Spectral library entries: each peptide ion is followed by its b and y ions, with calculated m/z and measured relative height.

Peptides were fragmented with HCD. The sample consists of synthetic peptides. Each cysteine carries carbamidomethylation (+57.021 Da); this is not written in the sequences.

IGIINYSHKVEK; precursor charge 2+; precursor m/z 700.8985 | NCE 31
[147.113, 23] y1+
[171.113, 16] b2+
[276.155, 21] y2+
[284.197, 66] b3+
[375.224, 14] y3+
[397.281, 4] b4+
[502.762, 12] y8++
[503.319, 16] y4+
[559.304, 48] y9++
[615.846, 24] y10++
[627.846, 12] b11++
[640.378, 13] y5+
[644.356, 48] y11++
[727.410, 37] y6+
[890.473, 39] y7+
[898.478, 3] b8+
[1004.516, 100] y8+
[1026.573, 16] b9+
[1117.600, 51] y9+
[1125.641, 11] b10+
[1254.684, 11] b11+
[1287.706, 8] y11+

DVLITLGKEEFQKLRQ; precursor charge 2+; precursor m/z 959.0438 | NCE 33
[147.076, 8] y1+
[215.103, 76] b2+
[303.178, 10] y2+
[328.187, 100] b3+
[416.262, 9] y3+
[441.271, 19] b4+
[542.318, 17] b5+
[544.357, 10] y4+
[603.336, 5] y9++
[623.340, 2] b11++
[631.846, 13] y10++
[655.403, 3] b6+
[672.415, 8] y5+
[688.388, 15] y11++
[738.912, 33] y12++
[795.454, 19] y13++
[819.484, 15] y6+
[851.996, 19] y14++
[886.009, 7] b15++
[901.530, 7] y15++
[948.526, 19] y7+
[969.562, 2] b9+
[1077.569, 31] y8+
[1098.604, 2] b10+
[1205.664, 13] y9+
[1245.672, 6] b11+
[1262.685, 64] y10+
[1375.769, 18] y11+
[1476.817, 23] y12+
[1589.901, 2] y13+

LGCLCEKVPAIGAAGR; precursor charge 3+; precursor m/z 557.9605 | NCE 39
[171.113, 8] b2+
[175.119, 17] y1+
[232.140, 4] y2+
[303.178, 7] y3+
[331.143, 27] b3+
[356.709, 7] y8++
[374.215, 10] y4+
[431.236, 74] y5+
[444.228, 2] b4+
[544.320, 45] y6+
[604.258, 2] b5+
[614.827, 1] y12++
[615.357, 29] y7+
[712.410, 100] y8+
[733.301, 2] b6+
[779.895, 1] y15++
[811.478, 13] y9+
[861.396, 4] b7+
[939.573, 6] y10+
[960.464, 8] b8+
[1068.616, 5] y11+
[1128.554, 1] b10+
[1228.647, 4] y12+

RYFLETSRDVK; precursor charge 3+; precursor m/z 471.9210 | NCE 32
[147.113, 46] y1+
[246.181, 17] y2+
[320.172, 18] b2+
[353.198, 3] y6++
[467.240, 48] b3+
[527.277, 7] b8++
[580.324, 30] b4+
[584.791, 100] b9++
[604.341, 13] y5+
[634.325, 11] b10++
[705.389, 24] y6+
[709.367, 18] b5+
[834.432, 15] y7+
[897.446, 3] b7+

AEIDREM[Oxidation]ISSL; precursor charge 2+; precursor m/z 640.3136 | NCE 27
[132.102, 25] y1+
[201.087, 52] b2+
[219.134, 88] y2+
[306.166, 31] y3+
[314.171, 6] b3+
[357.674, 2] b6++
[419.250, 4] y4+
[429.198, 3] b4+
[431.192, 38] b7++
[487.734, 18] b8++
[531.250, 31] b9++
[540.274, 5] y9++
[574.766, 11] b10++
[585.299, 8] b5+
[714.342, 10] b6+
[851.429, 5] y7+
[861.377, 76] b7+
[966.456, 23] y8+
[974.461, 100] b8+
[1061.493, 79] b9+
[1079.540, 34] y9+
[1148.525, 21] b10+

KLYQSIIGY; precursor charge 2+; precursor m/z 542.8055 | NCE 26
[182.081, 50] y1+
[239.103, 100] y2+
[242.186, 2] b2+
[352.187, 19] y3+
[367.216, 3] b6++
[405.250, 3] b3+
[423.758, 1] b7++
[452.269, 1] b8++
[533.308, 3] b4+
[552.303, 2] y5+
[620.340, 6] b5+
[733.424, 33] b6+
[846.508, 43] b7+
[903.530, 14] b8+

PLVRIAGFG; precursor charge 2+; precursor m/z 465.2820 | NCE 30
[211.144, 34] b2+
[223.108, 24] y2+
[280.129, 4] y3+
[325.721, 10] b6++
[354.232, 21] b7++
[427.766, 9] b8++
[579.398, 6] b5+
[620.352, 13] y6+
[650.435, 15] b6+
[707.456, 87] b7+
[719.420, 100] y7+
[832.504, 73] y8+
[854.525, 5] b8+

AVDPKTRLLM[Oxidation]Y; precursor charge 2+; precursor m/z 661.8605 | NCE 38
[171.113, 98] b2+
[182.081, 30] y1+
[286.140, 35] b3+
[329.117, 33] y2+
[384.722, 9] b7++
[441.264, 9] b8++
[442.201, 4] y3+
[470.768, 17] y7++
[497.806, 7] b9++
[519.294, 100] y8++
[576.808, 2] y9++
[711.386, 15] y5+
[768.436, 9] b7+
[812.433, 100] y6+
[881.520, 4] b8+
[940.528, 59] y7+
[994.604, 7] b9+
[1037.581, 87] y8+
[1152.608, 22] y9+

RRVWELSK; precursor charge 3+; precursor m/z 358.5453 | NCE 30
[147.113, 16] y1+
[157.108, 3] b2++
[206.643, 2] b3++
[234.145, 8] y2+
[299.682, 7] b4++
[347.229, 4] y3+
[364.204, 100] b5++
[420.746, 28] b6++
[464.262, 23] b7++
[476.271, 2] y4+
[727.400, 2] b5+
[840.484, 2] b6+

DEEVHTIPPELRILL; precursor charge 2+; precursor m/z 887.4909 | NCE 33
[245.077, 13] b2+
[374.119, 22] b3+
[473.188, 4] b4+
[475.805, 2] y8++
[514.371, 2] y4+
[610.247, 17] b5+
[627.455, 12] y5+
[651.401, 8] y11++
[708.859, 1] b12++
[711.294, 23] b6+
[765.402, 1] b13++
[821.944, 2] b14++
[824.378, 9] b7+
[829.977, 1] y14++
[853.551, 6] y7+
[950.603, 100] y8+
[1063.687, 13] y9+
[1164.735, 17] y10+
[1301.794, 7] y11+